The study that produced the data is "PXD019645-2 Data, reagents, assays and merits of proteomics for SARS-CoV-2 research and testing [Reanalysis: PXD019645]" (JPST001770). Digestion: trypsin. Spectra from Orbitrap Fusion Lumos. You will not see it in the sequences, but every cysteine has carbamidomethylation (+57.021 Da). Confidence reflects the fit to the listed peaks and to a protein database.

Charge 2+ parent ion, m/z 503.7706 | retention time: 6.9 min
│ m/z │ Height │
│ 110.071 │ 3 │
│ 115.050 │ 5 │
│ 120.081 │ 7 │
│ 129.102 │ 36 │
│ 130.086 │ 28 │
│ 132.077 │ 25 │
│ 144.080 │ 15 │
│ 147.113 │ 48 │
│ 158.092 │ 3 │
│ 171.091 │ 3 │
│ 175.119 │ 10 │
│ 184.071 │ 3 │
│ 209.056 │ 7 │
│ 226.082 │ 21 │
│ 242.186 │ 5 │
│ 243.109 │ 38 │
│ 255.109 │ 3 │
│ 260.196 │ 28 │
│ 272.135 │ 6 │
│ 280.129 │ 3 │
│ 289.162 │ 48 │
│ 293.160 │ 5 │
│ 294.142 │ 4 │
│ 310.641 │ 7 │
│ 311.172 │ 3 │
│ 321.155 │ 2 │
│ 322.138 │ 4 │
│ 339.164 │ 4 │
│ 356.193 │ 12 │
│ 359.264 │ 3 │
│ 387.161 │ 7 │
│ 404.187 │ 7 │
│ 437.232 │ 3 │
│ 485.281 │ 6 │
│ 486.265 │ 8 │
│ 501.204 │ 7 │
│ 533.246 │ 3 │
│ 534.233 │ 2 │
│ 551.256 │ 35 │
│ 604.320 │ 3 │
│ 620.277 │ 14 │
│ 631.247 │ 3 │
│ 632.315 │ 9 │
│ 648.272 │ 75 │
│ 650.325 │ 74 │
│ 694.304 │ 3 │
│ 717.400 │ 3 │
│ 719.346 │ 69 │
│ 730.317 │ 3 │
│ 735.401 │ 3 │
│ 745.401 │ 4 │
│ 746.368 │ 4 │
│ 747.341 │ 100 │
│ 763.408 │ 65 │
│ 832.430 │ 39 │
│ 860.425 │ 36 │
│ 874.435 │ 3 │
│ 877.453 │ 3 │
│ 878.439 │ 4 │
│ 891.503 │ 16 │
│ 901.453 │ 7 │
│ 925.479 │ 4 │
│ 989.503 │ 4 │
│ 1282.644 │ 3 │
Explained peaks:
m/z 120.081: immonium F
m/z 129.102: y1-H2O
m/z 130.086: y1-NH3
m/z 147.113: y1
m/z 242.186: y2-H2O
m/z 255.109: b2-NH3
m/z 260.196: y2
m/z 272.135: b2
m/z 359.264: y3
m/z 387.161: b3
m/z 501.204: b5
m/z 620.277: a6
m/z 631.247: b6-NH3
m/z 648.272: b6
m/z 719.346: a7
m/z 730.317: b7-NH3
m/z 735.401: y7
m/z 747.341: b7
m/z 832.430: a8
m/z 860.425: b8
m/z 891.503: y8
Likeliest peptide: DRDGGFVLK
Confidence: near certain, 99%
Not ruled out: nothing close
Molecular formula: C44H71N13O14 | Precursor error: +2.3 ppm | Share of listed intensity explained: 53% | Precursor neutral mass: 1005.527 Da | Order taken from the database: none